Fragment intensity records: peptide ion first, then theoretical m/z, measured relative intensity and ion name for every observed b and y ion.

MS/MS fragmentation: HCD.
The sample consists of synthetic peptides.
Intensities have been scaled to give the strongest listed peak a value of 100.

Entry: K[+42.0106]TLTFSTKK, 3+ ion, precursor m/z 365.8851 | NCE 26
147.113 30 y1
232.147 14 y4++
272.160 36 b2
275.208 20 y2
305.682 8 y5++
356.205 14 y6++
376.255 26 y3
385.245 29 b3
412.747 5 y7++
463.287 100 y4
486.292 32 b4
610.356 47 y5
711.404 61 y6

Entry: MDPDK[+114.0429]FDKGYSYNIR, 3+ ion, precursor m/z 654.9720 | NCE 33
175.119 22 y1
247.075 17 b2
288.203 8 y2
402.246 7 y3
500.764 10 y8++
558.278 5 y9++
565.309 9 y4
631.812 7 y10++
652.341 46 y5
752.881 29 y11++
810.394 20 y12++
815.405 17 y6
858.921 100 y13++
872.426 69 y7
916.434 16 y14++
1000.521 23 y8
1115.548 20 y9
1262.616 18 y10

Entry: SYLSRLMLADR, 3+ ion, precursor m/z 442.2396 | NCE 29
175.119 7 y1
251.103 6 b2
361.183 3 y3
437.750 1 y7++
474.267 4 y4
481.266 26 y8++
537.808 100 y9++
605.308 2 y5
607.320 1 b5
619.340 7 y10++
718.392 2 y6
720.404 1 b6

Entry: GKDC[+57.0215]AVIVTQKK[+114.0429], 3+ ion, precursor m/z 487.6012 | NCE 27
186.124 4 b2
261.156 7 y1
266.613 2 b5++
301.151 2 b3
309.682 11 y4++
316.147 8 b6++
359.216 9 y5++
372.689 9 b7++
389.251 19 y2
415.758 2 y6++
422.223 3 b8++
461.181 3 b4
472.747 4 b9++
517.309 16 y3
532.218 27 b5
618.357 100 y4
631.287 99 b6
638.340 12 y10++
702.387 5 y11++
717.425 57 y5
744.371 70 b7
830.509 15 y6
843.439 9 b8

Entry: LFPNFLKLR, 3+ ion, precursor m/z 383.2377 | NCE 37
175.119 55 y1
208.653 1 y3++
261.160 6 b2
265.195 1 y4++
288.203 24 y2
338.729 5 y5++
395.750 6 y6++
416.298 46 y3
444.277 11 y7++
472.255 1 b4
529.382 55 y4
676.450 74 y5
790.493 100 y6
887.546 5 y7

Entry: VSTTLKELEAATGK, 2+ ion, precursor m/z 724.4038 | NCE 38
147.113 59 y1
187.108 44 b2
204.134 100 y2
288.155 4 b3
305.182 88 y3
376.219 35 y4
389.203 8 b4
447.256 44 y5
473.764 13 y9++
502.287 6 b5
530.306 5 y10++
576.299 25 y6
580.830 10 y11++
630.382 3 b6
631.354 9 y12++
674.870 19 y13++
689.383 34 y7
759.425 15 b7
818.425 53 y8
872.509 7 b8
946.520 58 y9
1001.551 7 b9
1059.604 18 y10
1072.589 5 b10
1160.652 8 y11
1261.700 5 y12
1348.732 3 y13

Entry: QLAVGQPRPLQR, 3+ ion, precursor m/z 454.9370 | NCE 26
175.119 3 y1
242.150 3 b2
313.187 2 b3
383.738 10 y6++
447.767 3 y7++
476.278 97 y8++
513.314 3 y4
525.812 35 y9++
561.331 100 y10++
617.873 9 y11++

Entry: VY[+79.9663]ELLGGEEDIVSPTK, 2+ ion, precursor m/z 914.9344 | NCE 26
147.113 1 y1
248.160 2 y2
343.105 28 b2
345.213 22 y3
432.245 33 y4
472.148 65 b3
531.314 8 y5
585.232 60 b4
644.398 3 y6
698.316 22 b5
755.338 7 b6
812.359 3 b7
865.400 1 y15++
888.467 6 y8
941.402 2 b8
1017.510 5 y9
1074.531 20 y10
1131.553 100 y11
1185.471 3 b10
1244.637 37 y12
1298.555 3 b11
1357.721 11 y13
1397.624 3 b12
1486.764 6 y14

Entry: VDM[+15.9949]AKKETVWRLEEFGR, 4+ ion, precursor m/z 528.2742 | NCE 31
175.119 3 y1
215.103 7 b2
362.138 2 b3
379.209 4 y3
409.707 3 b7++
453.743 2 y7++
454.240 1 b11+++
460.231 1 b8++
508.251 4 y4
517.276 4 y12+++
546.783 20 y8++
559.974 4 y13+++
583.653 12 y14+++
596.317 12 y9++
626.985 2 b15+++
632.665 35 y15+++
646.841 18 y10++
671.007 100 y16+++
711.362 12 y11++
775.410 9 y12++
839.457 3 y13++
874.976 4 y14++

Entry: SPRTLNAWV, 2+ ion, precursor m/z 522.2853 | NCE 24
118.086 10 y1
304.166 18 y2
335.188 1 b6++
341.193 1 b3
370.706 11 b7++
375.203 1 y3
463.746 34 b8++
555.325 4 b5
669.368 12 b6
740.405 100 b7
926.484 21 b8

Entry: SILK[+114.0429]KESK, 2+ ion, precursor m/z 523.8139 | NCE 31
147.113 19 y1
201.123 48 b2
234.145 29 y2
314.207 5 b3
363.187 8 y3
367.214 4 y5++
423.756 56 y6++
480.298 11 y7++
491.282 34 y4
556.345 6 b4
733.420 53 y5
813.483 15 b6
846.504 100 y6
900.515 9 b7